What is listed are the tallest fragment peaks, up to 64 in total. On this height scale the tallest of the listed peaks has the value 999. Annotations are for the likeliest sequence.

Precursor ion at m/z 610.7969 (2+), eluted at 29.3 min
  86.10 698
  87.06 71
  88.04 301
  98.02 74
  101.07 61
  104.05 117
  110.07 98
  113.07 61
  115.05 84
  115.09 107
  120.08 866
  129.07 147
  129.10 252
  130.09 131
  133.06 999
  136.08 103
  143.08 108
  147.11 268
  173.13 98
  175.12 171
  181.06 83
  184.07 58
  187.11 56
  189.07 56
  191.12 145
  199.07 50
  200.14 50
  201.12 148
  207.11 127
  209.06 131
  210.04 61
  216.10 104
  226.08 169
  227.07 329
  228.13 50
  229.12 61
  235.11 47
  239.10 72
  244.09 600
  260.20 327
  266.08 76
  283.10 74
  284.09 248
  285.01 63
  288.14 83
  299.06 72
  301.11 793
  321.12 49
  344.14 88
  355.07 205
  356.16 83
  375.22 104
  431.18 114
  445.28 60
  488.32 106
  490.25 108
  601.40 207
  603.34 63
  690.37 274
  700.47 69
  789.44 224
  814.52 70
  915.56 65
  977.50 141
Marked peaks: {"147.11": "y1", "260.20": "y2", "375.22": "y3", "490.25": "y4", "603.34": "y5", "690.37": "y6", "789.44": "y7", "977.50": "y9", "244.09": "b2", "301.11": "b3", "129.10": "y1-H2O", "130.09": "y1-NH3", "226.08": "b2-H2O", "227.07": "b2-NH3", "283.10": "b3-H2O", "284.09": "b3-NH3", "88.04": "a1", "216.10": "a2", "173.13": "int. SL-CO", "187.11": "int. VS", "189.07": "int. GM", "201.12": "int. SL", "229.12": "int. LD", "288.14": "int. GMV", "344.14": "int. LDD", "431.18": "int. SLDD", "86.10": "immonium L/I", "101.07": "immonium Q", "104.05": "immonium M"}
Best hit: DQGMVSLDDLK (confident, 99%)
Mods: none | Calculated mass: 1219.5755 Da | Precursor error: +3.1 ppm | Explained intensity: 55% | Protein match: Bifunctional purine biosynthesis protein PurH (purH, A0ABD4QY43) | Residues: 399-409 | Taxon: Vibrio anguillarum | Neutral mass: 1219.579 Da

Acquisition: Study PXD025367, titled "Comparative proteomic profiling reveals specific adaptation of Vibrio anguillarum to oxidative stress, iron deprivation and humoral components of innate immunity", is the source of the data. The sample material stems from Vibrio anguillarum. The sample was digested using trypsin. MS2 spectra: HCD, acquired on Q Exactive.